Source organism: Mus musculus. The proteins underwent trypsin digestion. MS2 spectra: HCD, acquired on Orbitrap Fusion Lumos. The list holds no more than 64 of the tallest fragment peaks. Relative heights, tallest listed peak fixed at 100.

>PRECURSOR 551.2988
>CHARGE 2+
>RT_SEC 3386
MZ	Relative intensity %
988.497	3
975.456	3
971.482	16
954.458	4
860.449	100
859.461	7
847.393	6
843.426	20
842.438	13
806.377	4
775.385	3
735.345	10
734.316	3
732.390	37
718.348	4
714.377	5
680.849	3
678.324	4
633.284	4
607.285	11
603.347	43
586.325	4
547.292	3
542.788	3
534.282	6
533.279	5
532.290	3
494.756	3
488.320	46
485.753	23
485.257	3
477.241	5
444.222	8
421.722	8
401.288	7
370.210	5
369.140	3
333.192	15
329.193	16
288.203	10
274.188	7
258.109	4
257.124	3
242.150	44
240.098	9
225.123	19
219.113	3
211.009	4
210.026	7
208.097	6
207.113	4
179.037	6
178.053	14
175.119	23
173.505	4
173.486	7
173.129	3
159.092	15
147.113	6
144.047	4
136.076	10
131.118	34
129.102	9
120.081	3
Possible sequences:
  LQEQVTDLR, 0.70
  LQEENSILR, 0.10
  other, 0.20
Another sequence also explains some of the peaks.
Measured neutral mass: 1100.583 Da
Explained peaks for the leading candidate: 175.119 = y1 +R, 288.203 = y2 +L, 603.347 = y5 +VTD, 860.449 = y7 +EQ, 494.756 = y8^2+ +Q, 242.150 = b2 +LQ, 586.325 = y5-NH3, 714.377 = y6-NH3, 842.438 = y7-H2O, 843.426 = y7-NH3, 421.722 = y7-H2O^2+, 971.482 = y8-NH3, 485.753 = y8-H2O^2+, 225.123 = b2-NH3, 542.788 = precursor-NH3^2+, 240.098 = internal-QE-H2O, 258.109 = internal-QE